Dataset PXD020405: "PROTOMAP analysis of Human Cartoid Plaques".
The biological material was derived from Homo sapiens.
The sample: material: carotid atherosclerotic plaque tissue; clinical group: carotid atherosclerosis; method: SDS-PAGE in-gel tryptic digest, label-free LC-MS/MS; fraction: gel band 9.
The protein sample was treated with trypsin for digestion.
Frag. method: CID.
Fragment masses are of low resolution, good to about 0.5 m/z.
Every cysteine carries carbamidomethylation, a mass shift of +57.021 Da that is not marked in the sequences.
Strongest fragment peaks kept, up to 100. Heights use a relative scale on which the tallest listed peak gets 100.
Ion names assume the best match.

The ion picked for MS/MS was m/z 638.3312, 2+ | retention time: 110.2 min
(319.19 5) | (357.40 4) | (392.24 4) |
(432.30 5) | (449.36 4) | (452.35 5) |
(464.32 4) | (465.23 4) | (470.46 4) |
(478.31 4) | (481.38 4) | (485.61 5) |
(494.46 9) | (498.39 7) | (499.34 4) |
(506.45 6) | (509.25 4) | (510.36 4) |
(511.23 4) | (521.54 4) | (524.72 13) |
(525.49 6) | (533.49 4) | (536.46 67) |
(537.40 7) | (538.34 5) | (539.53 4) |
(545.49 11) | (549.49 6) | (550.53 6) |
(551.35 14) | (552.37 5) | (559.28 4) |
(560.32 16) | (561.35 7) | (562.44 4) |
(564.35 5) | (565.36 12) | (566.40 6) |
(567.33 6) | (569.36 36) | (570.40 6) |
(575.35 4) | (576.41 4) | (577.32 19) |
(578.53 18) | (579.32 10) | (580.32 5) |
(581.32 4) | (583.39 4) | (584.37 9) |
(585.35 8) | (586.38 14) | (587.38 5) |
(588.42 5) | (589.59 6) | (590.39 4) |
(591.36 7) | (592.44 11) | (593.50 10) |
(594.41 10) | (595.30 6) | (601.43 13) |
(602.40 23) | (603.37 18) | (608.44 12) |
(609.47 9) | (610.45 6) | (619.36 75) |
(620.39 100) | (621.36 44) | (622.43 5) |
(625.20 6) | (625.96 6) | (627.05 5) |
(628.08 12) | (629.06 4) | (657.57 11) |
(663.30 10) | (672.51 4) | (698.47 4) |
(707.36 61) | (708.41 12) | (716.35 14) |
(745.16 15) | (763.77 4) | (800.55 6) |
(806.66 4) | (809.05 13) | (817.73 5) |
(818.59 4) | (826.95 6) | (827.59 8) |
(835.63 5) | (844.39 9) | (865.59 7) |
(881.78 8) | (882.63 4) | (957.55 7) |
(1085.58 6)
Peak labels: {"319.19": "y(3) +QAT", "432.30": "y(4) +I", "560.32": "y(5) +Q", "707.36": "y(6) +F", "569.36": "b(6)", "716.35": "b(7) +F", "844.39": "b(8) +Q", "957.55": "b(9) +I", "1085.58": "b(10) +Q", "551.35": "b(6)-H2O", "552.37": "b(6)-H2O+i", "561.35": "y(5)+i", "570.40": "b(6)+i", "708.41": "y(6)+i"}
Top candidate: SVPADVFQIQAT [75%]
Measured neutral mass: 1274.648 Da